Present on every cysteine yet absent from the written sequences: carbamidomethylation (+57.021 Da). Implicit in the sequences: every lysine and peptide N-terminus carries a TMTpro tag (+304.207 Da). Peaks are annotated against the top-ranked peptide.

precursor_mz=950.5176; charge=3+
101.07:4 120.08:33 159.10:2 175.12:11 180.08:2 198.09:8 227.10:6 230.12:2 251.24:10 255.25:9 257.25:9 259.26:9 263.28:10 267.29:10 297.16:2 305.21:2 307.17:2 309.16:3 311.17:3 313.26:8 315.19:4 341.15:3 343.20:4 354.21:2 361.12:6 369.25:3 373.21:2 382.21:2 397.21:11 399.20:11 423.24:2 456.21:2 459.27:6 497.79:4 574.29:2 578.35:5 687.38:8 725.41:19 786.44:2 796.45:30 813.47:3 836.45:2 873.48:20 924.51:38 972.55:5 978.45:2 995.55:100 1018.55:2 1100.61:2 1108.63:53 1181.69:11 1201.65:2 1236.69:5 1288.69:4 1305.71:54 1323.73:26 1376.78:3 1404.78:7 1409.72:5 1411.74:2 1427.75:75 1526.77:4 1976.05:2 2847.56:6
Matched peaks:
y1	175.12
y4	459.27
y5	574.29
y6	687.38
y7	786.44
y8	873.48
y9	972.55
y10	1100.61
y11	1201.65
y13	1427.75
b3	578.35
b4	725.41
b5	796.45
b6	924.51
b7	995.55
b8	1108.63
b9	1236.69
b10	1323.73
y13-18	1409.72
y19-18^2	1018.55
b10-18	1305.71
b11-18	1404.78
internal-PE	227.10
internal-PETQ	456.21
imm Q	101.07
imm F	120.08
intact tag	305.21
Top hit: TATFAQALQSVPETQVSVLDNGLR, confident, 99%
PTMs: only the fixed ones
Elemental formula: C118[13C]7H206N32[15N]2O41
Theoretical neutral mass: 2848.5255 Da
Share of listed intensity explained: 74%
Bond coverage: 18 of 23
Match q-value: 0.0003
Observed mass: 2848.531 Da
Stretches of unproven order: T1-T3, P12-E13, N21-L23

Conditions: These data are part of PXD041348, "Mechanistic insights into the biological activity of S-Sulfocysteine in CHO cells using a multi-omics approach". Sample origin: Cricetulus griseus. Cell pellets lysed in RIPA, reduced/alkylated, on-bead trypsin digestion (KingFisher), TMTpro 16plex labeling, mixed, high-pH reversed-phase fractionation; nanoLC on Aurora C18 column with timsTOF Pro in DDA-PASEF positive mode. The sample: run type: fraction series; strain: CHO-K1 GS; material: cells; extract: tryptic peptides, high pH reversed-phase fraction; fraction: fraction 3. Digestion protease: trypsin. Acquisition was done on timsTOF Pro.